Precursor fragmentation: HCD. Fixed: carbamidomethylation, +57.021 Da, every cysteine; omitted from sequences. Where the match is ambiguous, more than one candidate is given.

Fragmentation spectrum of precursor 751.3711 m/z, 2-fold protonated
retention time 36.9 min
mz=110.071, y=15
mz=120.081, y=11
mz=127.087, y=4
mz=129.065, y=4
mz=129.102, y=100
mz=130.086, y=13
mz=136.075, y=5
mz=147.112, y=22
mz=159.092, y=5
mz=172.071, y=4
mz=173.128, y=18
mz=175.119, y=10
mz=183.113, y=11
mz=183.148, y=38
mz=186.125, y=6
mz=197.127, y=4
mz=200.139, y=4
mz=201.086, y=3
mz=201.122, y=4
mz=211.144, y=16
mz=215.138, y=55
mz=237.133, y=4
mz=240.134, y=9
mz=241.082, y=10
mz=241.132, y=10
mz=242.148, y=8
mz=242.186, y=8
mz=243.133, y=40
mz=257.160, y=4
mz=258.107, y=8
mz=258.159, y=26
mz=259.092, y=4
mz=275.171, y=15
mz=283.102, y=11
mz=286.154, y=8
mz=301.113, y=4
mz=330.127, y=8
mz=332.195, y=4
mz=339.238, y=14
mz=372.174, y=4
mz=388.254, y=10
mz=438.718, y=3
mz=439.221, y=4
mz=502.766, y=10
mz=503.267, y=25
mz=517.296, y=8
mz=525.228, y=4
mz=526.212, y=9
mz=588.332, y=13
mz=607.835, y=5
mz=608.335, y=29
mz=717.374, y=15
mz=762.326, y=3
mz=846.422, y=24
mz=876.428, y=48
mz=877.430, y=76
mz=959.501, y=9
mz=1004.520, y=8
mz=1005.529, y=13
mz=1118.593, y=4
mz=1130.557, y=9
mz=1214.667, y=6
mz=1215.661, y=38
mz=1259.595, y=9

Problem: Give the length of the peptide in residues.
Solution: Peptide length = 13 residues.

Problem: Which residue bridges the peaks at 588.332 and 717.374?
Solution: Subtraction gives 129.042, which matches the residue mass of glutamate (E) (129.043).

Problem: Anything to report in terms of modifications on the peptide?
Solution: Nope.

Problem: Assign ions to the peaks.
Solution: 129.102: y1-H2O; 215.138: a2; 243.133: b2; 846.422: y7; 147.112: y1; 717.374: y6; 275.171: y2; 130.086: y1-NH3; 588.332: y5; 283.102: internal-EGN-H2O; 388.254: y3; 1259.595: y11; 526.212: b5-NH3; 959.501: y8; 1130.557: y10; 517.296: y4; 330.127: internal-EEA; 257.160: y2-H2O; 525.228: b5-H2O; 301.113: internal-EGN; 372.174: b3

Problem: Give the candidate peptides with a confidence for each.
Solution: LEEGNLEEAEIQK (99%)

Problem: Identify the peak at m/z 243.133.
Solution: mz=243.133; ion=b2; description=the first 2 residues (LE), charge 1+